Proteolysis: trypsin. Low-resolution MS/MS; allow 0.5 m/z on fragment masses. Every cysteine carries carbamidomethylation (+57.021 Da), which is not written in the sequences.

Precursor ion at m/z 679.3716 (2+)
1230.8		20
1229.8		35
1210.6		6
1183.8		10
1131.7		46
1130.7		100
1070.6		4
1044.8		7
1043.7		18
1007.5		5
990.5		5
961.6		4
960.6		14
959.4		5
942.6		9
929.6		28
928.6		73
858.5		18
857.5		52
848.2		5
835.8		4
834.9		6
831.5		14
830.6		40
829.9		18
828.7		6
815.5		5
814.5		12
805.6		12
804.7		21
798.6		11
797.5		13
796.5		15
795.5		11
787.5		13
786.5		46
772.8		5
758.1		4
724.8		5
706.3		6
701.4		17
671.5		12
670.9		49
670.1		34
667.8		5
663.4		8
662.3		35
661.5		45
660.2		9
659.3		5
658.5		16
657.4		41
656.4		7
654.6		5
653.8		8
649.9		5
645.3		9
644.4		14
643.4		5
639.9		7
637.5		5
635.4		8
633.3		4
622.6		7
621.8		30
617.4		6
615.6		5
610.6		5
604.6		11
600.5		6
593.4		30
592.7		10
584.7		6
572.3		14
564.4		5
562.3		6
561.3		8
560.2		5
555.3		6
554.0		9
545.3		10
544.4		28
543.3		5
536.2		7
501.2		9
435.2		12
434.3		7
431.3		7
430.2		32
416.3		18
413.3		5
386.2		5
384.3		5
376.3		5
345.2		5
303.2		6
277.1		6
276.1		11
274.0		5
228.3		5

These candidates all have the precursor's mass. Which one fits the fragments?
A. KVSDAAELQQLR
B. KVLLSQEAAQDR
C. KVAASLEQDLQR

Candidate A, KVSDAAELQQLR. Matched b and y ions per candidate: 21 for A, 10 for B and 10 for C.

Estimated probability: 0.99
Peak assignments: 228.3 -> b2, 413.3 -> b4-NH3, 416.3 -> y3, 430.2 -> b4, 431.3 -> b4 M+1, 501.2 -> b5, 544.4 -> y4, 545.3 -> y4 M+1, 555.3 -> b6-NH3, 572.3 -> b6, 657.4 -> y5, 658.5 -> y5 M+1, 670.1 -> p-H2O++, 701.4 -> b7, 786.5 -> y6, 787.5 -> y6 M+1, 796.5 -> b8-H2O, 814.5 -> b8, 815.5 -> b8 M+1, 857.5 -> y7, 858.5 -> y7 M+1, 928.6 -> y8, 929.6 -> y8 M+1, 942.6 -> b9, 1043.7 -> y9, 1044.8 -> y9 M+1, 1070.6 -> b10, 1130.7 -> y10, 1131.7 -> y10 M+1, 1183.8 -> b11, 1229.8 -> y11, 1230.8 -> y11 M+1